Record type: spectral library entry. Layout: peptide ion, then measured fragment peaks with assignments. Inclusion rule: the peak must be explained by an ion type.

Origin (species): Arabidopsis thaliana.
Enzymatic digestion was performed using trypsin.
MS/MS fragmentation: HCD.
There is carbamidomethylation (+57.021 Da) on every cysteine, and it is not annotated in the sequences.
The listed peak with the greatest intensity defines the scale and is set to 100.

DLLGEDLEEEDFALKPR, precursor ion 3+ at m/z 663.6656
<pre>
201.123/100 (a2)
229.118/48 (b2)
272.171/17 (y2)
400.269/15 (y3)
584.388/19 (y5)
731.454/25 (y6)
824.404/25 (y14++)
846.483/34 (y7)
975.520/31 (y8)
1104.574/39 (y9)
1233.615/49 (y10)
</pre>
Estimated probability: 0.99